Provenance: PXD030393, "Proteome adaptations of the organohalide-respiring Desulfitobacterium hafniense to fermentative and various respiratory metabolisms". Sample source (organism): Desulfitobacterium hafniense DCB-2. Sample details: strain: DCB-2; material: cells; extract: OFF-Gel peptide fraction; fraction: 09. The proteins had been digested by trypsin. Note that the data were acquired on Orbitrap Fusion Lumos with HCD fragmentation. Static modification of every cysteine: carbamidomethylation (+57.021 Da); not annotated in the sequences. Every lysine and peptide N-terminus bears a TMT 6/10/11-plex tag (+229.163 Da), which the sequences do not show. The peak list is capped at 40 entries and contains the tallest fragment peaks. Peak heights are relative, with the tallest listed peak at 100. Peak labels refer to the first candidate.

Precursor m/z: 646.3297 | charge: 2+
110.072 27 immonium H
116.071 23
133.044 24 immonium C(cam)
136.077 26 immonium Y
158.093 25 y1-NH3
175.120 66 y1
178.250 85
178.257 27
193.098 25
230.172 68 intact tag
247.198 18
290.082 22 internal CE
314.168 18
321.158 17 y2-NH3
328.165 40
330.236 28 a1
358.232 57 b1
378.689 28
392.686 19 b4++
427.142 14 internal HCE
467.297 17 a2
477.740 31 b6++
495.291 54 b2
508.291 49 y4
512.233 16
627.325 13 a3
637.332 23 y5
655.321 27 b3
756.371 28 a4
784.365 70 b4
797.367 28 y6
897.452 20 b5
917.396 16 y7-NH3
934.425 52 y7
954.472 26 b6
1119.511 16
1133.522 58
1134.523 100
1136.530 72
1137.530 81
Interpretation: QHCEIGYR
Reliability: 99%
Lower-ranked matches: none in contention
PTMs: only the fixed ones
Elemental formula: C52[13C]4H87N16[15N]O16S
Theoretical neutral mass: 1290.6342 Da
Mass error: +8.2 ppm
Bonds covered: 7 of 7
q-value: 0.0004
Protein: Diguanylate cyclase and metal dependent phosphohydrolase (Dhaf_4565, B8FWR8)
Protein positions: 735-742
Species: Desulfitobacterium hafniense
Neutral mass: 1290.645 Da
Stretches of unproven order: none